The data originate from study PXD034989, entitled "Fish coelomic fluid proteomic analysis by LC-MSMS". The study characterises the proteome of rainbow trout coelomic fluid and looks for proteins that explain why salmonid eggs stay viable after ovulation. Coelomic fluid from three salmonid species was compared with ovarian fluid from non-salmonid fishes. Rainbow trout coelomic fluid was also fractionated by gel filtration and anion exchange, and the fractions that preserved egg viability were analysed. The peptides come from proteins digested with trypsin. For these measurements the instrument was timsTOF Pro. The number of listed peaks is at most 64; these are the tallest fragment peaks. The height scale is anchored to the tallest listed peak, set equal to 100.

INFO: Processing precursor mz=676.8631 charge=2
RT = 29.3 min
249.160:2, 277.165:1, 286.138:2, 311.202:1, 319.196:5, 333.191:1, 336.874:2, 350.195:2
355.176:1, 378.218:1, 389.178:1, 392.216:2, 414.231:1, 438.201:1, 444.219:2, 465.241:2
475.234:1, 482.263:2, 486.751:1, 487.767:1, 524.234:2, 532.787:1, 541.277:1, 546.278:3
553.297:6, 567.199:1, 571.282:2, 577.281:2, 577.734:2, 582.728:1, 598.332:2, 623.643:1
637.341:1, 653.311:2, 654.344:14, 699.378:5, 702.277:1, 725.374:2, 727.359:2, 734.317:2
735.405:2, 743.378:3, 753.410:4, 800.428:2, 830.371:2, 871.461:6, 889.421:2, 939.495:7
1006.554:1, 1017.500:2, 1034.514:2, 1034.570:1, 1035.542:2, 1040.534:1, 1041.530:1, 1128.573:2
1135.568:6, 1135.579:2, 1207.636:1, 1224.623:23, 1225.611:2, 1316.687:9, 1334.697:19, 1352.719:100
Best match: KPSTWVTAYTAK (99%)
Modified residues: none
Elemental formula: C63H97N15O18
Theoretical neutral mass: 1351.7136 Da
Precursor error: -1.4 ppm
Share of listed intensity explained: 67%
Bonds covered: 9 of 11
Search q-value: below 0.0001
Observed mass: 1351.712 Da
Residues whose order the peaks leave open: P2-S3, A11-K12
What each peak is:
internal PST: 286.138
y3: 319.196
b6(2+): 350.195
b4: 414.231
y4-NH3: 465.241
y4: 482.263
y5: 553.297
internal PSTWV: 571.282
y6: 654.344
b6: 699.378
y7-H2O: 735.405
y7: 753.410
b7: 800.428
b8: 871.461
y8: 939.495
b9-NH3: 1017.500
b9: 1034.514
y9: 1040.534
y9 13C: 1041.530
b10: 1135.579
y11: 1224.623
parent: 1352.719